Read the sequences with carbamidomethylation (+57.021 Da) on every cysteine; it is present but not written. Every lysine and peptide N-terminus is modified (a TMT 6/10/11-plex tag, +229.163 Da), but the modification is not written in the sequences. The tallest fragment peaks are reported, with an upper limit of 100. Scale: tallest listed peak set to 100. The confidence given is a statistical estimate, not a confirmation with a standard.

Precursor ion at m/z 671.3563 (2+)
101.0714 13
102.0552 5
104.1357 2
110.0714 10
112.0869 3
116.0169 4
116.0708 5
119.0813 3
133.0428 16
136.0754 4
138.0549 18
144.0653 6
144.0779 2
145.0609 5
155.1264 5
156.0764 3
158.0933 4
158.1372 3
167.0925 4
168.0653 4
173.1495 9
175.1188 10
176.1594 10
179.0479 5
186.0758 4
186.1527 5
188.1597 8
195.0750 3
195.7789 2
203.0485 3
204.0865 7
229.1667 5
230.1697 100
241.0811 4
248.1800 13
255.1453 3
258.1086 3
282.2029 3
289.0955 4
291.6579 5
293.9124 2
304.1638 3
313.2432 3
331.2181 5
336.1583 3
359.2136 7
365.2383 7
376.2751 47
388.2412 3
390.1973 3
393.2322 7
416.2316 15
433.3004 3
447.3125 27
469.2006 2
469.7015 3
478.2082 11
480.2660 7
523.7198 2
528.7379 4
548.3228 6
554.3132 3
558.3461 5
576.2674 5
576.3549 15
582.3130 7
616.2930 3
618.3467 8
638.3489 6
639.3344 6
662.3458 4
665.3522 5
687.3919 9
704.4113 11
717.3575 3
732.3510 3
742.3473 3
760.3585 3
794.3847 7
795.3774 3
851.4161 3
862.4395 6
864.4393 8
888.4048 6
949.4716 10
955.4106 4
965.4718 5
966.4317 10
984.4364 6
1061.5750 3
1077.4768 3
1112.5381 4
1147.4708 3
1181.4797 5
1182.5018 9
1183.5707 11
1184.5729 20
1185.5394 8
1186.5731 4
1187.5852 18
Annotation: Q immonium 101.0714, E immonium 102.0552, Y immonium 136.0754, tag ion 230.1697, a1 365.2383, y1 376.2751, b1 393.2322, b2 480.2660, y3 548.3228, p-H2O++ 662.3458, b4 665.3522, b5 794.3847, b6 851.4161, y6 862.4395, y7 949.4716, b7 966.4317
Leading candidate: YSGQEGDK (confidence 0.95)
PTMs: only the fixed ones
Calculated monoisotopic mass: 1340.6978 Da
Precursor error: +0.2 ppm
Matched intensity: 32%
Backbone bonds with an ion: 6 of 7
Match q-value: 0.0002
Observed mass: 1340.698 Da

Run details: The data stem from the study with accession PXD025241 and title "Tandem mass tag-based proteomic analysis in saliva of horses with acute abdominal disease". Sample: Equus caballus. Sample details: material: saliva; mixed conditions: acute abdominal disease and healthy horses with pooled internal standard. The protease here was trypsin. For these measurements the instrument was Q Exactive Plus.